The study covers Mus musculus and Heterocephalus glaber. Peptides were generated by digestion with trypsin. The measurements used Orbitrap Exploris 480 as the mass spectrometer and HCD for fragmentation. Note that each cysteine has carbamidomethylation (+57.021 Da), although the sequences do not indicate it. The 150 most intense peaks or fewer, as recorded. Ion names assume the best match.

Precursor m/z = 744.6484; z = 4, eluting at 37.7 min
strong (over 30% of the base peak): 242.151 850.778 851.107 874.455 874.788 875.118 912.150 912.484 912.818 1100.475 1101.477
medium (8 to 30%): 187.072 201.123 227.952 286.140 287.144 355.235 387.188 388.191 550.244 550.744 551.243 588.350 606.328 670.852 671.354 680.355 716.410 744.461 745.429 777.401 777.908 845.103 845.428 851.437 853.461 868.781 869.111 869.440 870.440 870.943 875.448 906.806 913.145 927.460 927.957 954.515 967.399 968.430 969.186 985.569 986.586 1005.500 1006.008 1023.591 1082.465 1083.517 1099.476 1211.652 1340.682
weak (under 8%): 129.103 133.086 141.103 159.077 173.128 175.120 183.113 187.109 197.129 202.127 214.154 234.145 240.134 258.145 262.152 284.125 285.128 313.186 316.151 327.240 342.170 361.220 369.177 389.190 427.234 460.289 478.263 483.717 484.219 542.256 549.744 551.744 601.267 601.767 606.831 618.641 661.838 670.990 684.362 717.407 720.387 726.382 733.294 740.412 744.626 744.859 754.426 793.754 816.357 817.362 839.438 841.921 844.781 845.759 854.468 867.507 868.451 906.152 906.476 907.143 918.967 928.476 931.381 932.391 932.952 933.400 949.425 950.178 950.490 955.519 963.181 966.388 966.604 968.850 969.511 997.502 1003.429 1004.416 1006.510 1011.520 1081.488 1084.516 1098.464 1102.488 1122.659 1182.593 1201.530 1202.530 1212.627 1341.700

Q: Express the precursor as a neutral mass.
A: Evaluating 4 × (m/z − 1.00728) gives 2974.564 Da.

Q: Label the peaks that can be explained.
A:
* 175.120 = y1 +R
* 262.152 = y2 +S
* 361.220 = y3 +V
* 460.289 = y4 +V
* 588.350 = y5 +Q
* 716.410 = y6 +Q
* 853.461 = y7 +H
* 427.234 = y7^2
* 954.515 = y8 +T
* 1211.652 = y10 +KE
* 606.328 = y10^2
* 1340.682 = y11 +E
* 670.852 = y11^2
* 720.387 = y12^2 +V
* 777.401 = y13^2 +N
* 841.921 = y14^2 +E
* 927.460 = y16^2 +NG
* 618.641 = y16^3
* 1005.500 = y18^2 +GV
* 850.778 = y23^3
* 874.455 = y24^3 +A
* 912.150 = y25^3 +L
* 684.362 = y25^4
* 968.850 = y27^3 +GL
* 242.151 = b3 +AGL
* 355.235 = b4 +L
* 754.426 = b8
* 867.507 = b9 +L
* 1023.591 = b11 +VG
* 1122.659 = b12 +V
* 839.438 = b24^3
* 661.838 = y11-H2O^2
* 214.154 = a3
* 327.240 = a4
* 159.077 = int(GE-CO)
* 187.072 = int(GE)
* 187.109 = int(VS)
* 240.134 = int(EK-H2O)
* 258.145 = int(EK)
* 369.177 = int(EKE-H2O)
* 387.188 = int(EKE)
* 606.831 = y10^2 M+1
* 671.354 = y11^2 M+1
* 717.407 = y6 M+1
* 777.908 = y13^2 M+1
* 851.107 = y23^3 M+1
* 851.437 = y23^3 M+2
* 854.468 = y7 M+1
* 874.788 = y24^3 M+1
* 875.118 = y24^3 M+2
* 875.448 = y24^3 M+3
* 912.484 = y25^3 M+1
* 912.818 = y25^3 M+2
* 913.145 = y25^3 M+3
* 927.957 = y16^2 M+1
* 955.519 = y8 M+1
* 969.186 = y27^3 M+1
* 1006.008 = y18^2 M+1
* 1006.510 = y18^2 M+2

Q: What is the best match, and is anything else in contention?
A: AGLLAGDRLVGVNGENVEKETHQQVVSR (prob. 99%)